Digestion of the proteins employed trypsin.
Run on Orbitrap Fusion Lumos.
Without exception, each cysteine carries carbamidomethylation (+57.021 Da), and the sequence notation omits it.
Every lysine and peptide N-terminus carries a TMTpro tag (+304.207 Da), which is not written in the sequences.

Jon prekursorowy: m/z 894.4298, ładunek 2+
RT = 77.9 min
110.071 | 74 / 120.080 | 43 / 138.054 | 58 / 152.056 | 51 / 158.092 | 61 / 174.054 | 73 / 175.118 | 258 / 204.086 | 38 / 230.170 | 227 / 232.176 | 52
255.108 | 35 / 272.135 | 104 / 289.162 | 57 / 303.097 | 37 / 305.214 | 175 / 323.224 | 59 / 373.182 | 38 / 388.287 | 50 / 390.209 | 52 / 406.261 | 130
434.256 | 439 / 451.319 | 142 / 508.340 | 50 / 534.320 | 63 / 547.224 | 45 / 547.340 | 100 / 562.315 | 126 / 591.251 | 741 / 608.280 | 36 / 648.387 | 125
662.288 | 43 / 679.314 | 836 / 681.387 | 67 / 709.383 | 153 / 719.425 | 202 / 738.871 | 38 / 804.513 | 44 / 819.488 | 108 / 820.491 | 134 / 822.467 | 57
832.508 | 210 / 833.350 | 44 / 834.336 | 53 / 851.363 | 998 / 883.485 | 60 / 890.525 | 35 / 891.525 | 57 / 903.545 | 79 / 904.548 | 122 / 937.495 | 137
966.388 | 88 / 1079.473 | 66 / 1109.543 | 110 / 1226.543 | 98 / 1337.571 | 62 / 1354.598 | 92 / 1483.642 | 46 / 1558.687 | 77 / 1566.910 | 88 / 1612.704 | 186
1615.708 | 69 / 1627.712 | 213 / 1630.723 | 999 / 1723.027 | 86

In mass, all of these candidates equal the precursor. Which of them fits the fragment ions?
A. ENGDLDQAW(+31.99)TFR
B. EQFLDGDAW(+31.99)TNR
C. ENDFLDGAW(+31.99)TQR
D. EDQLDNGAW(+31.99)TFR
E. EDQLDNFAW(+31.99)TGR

Answer: B
Matched b and y ion counts: 3 for A, 16 for B, 3 for C, 3 for D and 3 for E.

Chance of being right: 0.90
Ion assignments: 851.363 (y7), 679.314 (y5), 591.251 (y4-NH3), 434.256 (b1), 175.118 (y1), 305.214 (tag ion), 709.383 (b3), 937.495 (b5), 406.261 (a1), 562.315 (b2), 1109.543 (b7), 272.135 (y2-NH3), 1226.543 (y10), 1354.598 (y11), 966.388 (y8), 681.387 (a3), 1079.473 (y9), 534.320 (a2), 1337.571 (y11-NH3), 158.092 (y1-NH3), 289.162 (y2), 822.467 (b4), 834.336 (y7-NH3), 390.209 (y3), 833.350 (y7-H2O), 120.080 (Imm-F), 662.288 (y5-NH3), 373.182 (y3-NH3), 608.280 (y4)